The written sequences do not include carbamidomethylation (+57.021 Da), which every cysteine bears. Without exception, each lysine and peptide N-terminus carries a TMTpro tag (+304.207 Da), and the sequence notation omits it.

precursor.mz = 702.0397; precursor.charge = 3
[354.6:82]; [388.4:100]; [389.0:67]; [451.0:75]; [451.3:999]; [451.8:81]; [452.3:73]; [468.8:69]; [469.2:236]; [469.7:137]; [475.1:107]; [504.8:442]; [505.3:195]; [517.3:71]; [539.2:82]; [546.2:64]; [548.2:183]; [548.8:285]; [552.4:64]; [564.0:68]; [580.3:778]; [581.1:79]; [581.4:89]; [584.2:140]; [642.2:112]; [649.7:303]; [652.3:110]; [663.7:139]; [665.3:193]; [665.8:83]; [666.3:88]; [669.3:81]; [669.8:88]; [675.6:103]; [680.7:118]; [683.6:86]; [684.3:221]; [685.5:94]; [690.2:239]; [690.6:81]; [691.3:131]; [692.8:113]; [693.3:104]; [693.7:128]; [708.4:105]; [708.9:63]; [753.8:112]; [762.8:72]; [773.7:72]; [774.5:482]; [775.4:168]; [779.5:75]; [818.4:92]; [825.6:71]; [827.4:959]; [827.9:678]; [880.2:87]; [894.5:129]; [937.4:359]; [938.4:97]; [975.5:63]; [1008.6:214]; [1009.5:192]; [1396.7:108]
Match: AVAEVYASDDAQEK - 0.99
Chemical formula: C79[13C]14H148N18[15N]4O32 | Monoisotopic mass: 2103.0981 Da | Intensity explained: 50% | Protein's organism: Streptomyces formicae | Measured neutral mass: 2103.097 Da
Peak assignments: {"y1": 451.3, "y2": 580.3, "y3": 708.4, "y4": 779.5, "y5": 894.5, "y6": 1009.5, "y8 2+": 584.2, "y9 2+": 665.8, "b5": 774.5, "b6": 937.4, "b7": 1008.6, "b7 2+": 504.8, "b8 2+": 548.2, "b11": 1396.7, "b12 2+": 762.8, "b13 2+": 827.4, "b13-H2O 2+": 818.4, "b5 isotope": 775.4, "b6 isotope": 938.4}

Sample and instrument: This one is from Streptomyces formicae. Sample details: material: whole-cell biomass; medium: SFM agar; time: 5 days growth. Proteolysis: trypsin. Acquisition details: instrument Orbitrap Eclipse, fragmentation CID. The fragment scans are low resolution (about ±0.5 m/z).